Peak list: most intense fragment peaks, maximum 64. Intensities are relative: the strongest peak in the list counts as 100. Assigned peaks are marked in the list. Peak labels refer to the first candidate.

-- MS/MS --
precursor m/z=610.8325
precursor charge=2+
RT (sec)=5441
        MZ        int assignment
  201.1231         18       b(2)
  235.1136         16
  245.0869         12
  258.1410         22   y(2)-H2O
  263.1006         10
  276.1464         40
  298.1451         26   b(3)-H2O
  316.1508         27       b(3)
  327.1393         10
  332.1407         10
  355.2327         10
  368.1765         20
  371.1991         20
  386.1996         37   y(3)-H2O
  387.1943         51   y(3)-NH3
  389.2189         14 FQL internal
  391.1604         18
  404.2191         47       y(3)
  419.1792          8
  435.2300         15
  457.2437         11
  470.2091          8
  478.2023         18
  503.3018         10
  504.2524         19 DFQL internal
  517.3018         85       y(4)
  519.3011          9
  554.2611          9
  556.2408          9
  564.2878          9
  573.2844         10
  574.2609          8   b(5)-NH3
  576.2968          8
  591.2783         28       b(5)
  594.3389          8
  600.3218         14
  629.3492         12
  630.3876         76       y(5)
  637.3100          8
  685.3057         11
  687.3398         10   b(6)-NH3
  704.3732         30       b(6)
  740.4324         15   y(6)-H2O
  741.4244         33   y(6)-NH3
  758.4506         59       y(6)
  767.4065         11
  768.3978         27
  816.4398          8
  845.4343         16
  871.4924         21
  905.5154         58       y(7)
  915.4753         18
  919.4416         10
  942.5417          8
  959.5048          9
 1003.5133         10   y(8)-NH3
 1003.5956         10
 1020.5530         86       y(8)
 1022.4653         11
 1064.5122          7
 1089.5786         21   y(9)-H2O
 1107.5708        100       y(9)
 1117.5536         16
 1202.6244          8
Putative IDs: {"LSDFQLIQEK": "99%"}
Modified residues: none; Molecular formula: C55H89N13O18; Calculated monoisotopic mass: 1219.6449 Da; Precursor mass error: +4.6 ppm; Matched intensity: 63%; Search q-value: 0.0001; From protein: Complex I assembly factor ACAD9, mitochondrial (acad9.S, Q6DDF2); Protein positions: 337-346; Organism: Xenopus laevis; Residues the ladder does not order: Q8-K10

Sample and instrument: Sample: Xenopus laevis. Proteins were subjected to digestion with trypsin. Run on TripleTOF 4600.